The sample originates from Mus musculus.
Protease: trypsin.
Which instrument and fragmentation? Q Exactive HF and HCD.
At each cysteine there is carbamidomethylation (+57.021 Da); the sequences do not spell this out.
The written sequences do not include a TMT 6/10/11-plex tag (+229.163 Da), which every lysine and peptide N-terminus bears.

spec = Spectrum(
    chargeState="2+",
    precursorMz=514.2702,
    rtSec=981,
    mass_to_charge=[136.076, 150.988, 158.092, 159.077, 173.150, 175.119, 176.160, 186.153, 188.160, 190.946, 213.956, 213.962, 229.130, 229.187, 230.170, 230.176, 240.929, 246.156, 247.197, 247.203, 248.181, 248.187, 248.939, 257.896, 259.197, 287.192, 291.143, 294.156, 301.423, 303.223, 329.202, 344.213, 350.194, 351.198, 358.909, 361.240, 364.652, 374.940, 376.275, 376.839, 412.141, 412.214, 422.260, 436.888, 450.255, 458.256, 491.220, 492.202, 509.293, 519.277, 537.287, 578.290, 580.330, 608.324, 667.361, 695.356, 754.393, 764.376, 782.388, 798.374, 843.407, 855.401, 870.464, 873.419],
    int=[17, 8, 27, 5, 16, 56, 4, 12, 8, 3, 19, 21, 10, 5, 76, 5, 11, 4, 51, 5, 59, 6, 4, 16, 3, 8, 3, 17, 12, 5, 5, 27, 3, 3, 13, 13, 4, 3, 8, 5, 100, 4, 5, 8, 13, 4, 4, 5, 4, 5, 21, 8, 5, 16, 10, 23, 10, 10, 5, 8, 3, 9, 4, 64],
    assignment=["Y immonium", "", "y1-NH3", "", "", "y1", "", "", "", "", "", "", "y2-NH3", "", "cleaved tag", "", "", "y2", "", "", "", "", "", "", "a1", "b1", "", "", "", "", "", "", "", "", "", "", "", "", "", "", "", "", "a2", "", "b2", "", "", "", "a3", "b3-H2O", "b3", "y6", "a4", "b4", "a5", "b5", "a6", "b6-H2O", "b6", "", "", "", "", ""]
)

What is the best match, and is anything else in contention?
GYSASSAR
Match probability: 0.90

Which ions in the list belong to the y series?
y1, y2 and y6.

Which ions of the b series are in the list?
b1, b2, b3, b4, b5 and b6.